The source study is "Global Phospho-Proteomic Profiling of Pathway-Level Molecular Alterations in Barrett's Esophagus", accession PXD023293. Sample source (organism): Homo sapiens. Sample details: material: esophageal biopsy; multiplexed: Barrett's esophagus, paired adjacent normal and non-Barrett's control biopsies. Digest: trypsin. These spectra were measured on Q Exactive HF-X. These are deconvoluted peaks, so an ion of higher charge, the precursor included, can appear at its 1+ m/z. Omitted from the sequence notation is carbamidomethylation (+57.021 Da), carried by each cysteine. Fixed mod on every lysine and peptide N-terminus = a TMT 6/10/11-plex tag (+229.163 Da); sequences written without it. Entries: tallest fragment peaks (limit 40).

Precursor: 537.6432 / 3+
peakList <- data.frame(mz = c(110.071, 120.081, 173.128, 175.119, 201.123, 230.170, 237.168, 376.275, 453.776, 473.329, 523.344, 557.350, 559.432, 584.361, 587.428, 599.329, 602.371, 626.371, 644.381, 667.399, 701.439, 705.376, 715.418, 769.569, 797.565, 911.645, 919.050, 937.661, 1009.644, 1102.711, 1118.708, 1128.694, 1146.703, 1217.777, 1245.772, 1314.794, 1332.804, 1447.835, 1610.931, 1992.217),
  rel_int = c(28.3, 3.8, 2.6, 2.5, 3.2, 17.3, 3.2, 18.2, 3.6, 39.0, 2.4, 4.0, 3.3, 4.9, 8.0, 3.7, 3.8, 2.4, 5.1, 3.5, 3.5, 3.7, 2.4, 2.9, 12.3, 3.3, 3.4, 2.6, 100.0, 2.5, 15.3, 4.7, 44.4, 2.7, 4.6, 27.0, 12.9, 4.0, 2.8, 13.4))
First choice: IVN[+0.9840]SAQTGSFK
Conf.: strong
Runners-up: n/a
Modified residues: deamidation on N3 | Formula: C66[13C]8H121N15[15N]2O22 | Calculated mass: 1609.9081 Da | Mass error: -0.2 ppm | Bonds covered: 6 of 10 | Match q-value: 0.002 | Protein match: ATP synthase F(0) complex subunit g, mitochondrial (ATP5MG, O75964) | Position in protein: 56-66 | Measured neutral mass: 1609.908 Da
Fragment annotation: 376.28 (y1) | 523.34 (y2) | 667.40 (y4) | 557.35 (b3) | 644.38 (b4) | 715.42 (b5) | 626.37 (b4-H2O) | 120.08 (imm F) | 230.17 (tag ion)